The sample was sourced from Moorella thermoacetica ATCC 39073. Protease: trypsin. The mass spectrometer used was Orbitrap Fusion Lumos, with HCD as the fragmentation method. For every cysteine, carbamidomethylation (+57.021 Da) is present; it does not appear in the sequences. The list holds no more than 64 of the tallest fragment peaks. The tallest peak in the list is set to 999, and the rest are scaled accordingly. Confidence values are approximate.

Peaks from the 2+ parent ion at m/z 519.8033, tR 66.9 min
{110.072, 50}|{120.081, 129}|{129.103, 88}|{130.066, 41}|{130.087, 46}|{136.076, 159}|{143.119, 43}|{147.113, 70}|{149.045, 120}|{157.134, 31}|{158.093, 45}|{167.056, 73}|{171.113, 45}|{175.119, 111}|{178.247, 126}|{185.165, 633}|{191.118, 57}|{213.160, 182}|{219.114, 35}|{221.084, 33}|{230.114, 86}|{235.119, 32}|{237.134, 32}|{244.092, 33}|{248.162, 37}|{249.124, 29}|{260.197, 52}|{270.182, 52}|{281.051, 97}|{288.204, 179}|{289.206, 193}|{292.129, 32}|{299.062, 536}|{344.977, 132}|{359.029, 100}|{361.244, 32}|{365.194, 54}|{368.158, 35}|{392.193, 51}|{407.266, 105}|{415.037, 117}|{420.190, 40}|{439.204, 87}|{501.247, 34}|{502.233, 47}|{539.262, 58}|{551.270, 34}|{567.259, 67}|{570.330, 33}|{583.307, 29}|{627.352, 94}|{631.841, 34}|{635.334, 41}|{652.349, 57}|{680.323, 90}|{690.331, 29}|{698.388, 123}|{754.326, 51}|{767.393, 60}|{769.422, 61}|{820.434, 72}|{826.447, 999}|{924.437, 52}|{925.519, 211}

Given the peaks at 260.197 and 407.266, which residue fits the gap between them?
The match is phenylalanine (F): gap 147.069, residue mass 147.068.

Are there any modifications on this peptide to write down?
No reportable modification.

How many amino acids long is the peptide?
10 residues in total.

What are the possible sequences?
IVGAAGYFLK
How sure: confident

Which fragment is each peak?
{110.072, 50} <?>|{120.081, 129} <imm F>|{129.103, 88} <y1-H2O>|{130.066, 41} <?>|{130.087, 46} <y1-NH3>|{136.076, 159} <imm Y>|{143.119, 43} <?>|{147.113, 70} <y1>|{149.045, 120} <?>|{157.134, 31} <?>|{158.093, 45} <?>|{167.056, 73} <?>|{171.113, 45} <?>|{175.119, 111} <?>|{178.247, 126} <?>|{185.165, 633} <a2>|{191.118, 57} <?>|{213.160, 182} <b2>|{219.114, 35} <?>|{221.084, 33} <?>|{230.114, 86} <?>|{235.119, 32} <?>|{237.134, 32} <?>|{244.092, 33} <?>|{248.162, 37} <?>|{249.124, 29} <?>|{260.197, 52} <y2>|{270.182, 52} <b3>|{281.051, 97} <?>|{288.204, 179} <?>|{289.206, 193} <?>|{292.129, 32} <internal AGY>|{299.062, 536} <?>|{344.977, 132} <?>|{359.029, 100} <?>|{361.244, 32} <?>|{365.194, 54} <?>|{368.158, 35} <internal GYF>|{392.193, 51} <?>|{407.266, 105} <y3>|{415.037, 117} <?>|{420.190, 40} <?>|{439.204, 87} <?>|{501.247, 34} <?>|{502.233, 47} <?>|{539.262, 58} <?>|{551.270, 34} <?>|{567.259, 67} <?>|{570.330, 33} <y4>|{583.307, 29} <?>|{627.352, 94} <y5>|{631.841, 34} <?>|{635.334, 41} <?>|{652.349, 57} <?>|{680.323, 90} <?>|{690.331, 29} <?>|{698.388, 123} <y6>|{754.326, 51} <?>|{767.393, 60} <?>|{769.422, 61} <y7>|{820.434, 72} <?>|{826.447, 999} <y8>|{924.437, 52} <?>|{925.519, 211} <y9>
Likely also present: VHQWEIDQYLTK, charge 3, m/z 520.60; its peaks: 237.134 b2, 248.162 y2, 361.244 y3, 365.194 b3, 551.270 b4, 767.393 y6